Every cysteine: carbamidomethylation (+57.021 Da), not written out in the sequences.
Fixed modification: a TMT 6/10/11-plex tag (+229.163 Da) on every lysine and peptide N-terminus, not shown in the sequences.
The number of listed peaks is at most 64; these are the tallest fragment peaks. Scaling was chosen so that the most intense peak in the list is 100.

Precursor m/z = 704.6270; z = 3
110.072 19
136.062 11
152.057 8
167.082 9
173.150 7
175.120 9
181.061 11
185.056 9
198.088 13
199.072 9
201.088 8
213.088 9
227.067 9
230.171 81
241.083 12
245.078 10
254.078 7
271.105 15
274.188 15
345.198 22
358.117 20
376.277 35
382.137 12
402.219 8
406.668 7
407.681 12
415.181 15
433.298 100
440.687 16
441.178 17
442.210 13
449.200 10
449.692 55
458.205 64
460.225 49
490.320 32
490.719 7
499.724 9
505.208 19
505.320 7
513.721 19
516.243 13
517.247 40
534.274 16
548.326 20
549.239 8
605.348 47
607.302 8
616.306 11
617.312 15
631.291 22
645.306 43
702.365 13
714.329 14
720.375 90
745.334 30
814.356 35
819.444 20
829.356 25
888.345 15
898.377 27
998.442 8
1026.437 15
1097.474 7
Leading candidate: DDGQS[+79.9663]DS[+79.9663]QAVDGDGK
Confidence: almost certain
Molecular formula: C72[13C]8H130N20[15N]2O40P2
Error: +4.4 ppm
Intensity explained: 46%
Protein: Chromogranin-A (Chga, P26339)
Measured neutral mass: 2110.859 Da
Order not fixed by the main ion series: S5-A9
Labelled peaks: 433.298 = y2 | 720.375 = y5 | 230.171 = cleaved tag | 460.225 = b2 | 605.348 = y4 | 645.306 = b4 | 517.247 = b3 | 376.277 = y1 | 829.356 = b6-98 | 345.198 = b1 | 819.444 = y6 | 548.326 = y3 | 617.312 = a4 | 714.329 = b5-98 | 702.365 = y5-18 | 442.210 = b2-18

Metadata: Sample from Mus musculus. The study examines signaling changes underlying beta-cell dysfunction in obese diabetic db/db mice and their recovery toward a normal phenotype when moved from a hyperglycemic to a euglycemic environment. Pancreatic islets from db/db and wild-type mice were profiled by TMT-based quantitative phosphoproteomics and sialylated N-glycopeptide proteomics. Sample details: strain: C57BL/6J; material: pancreatic islets.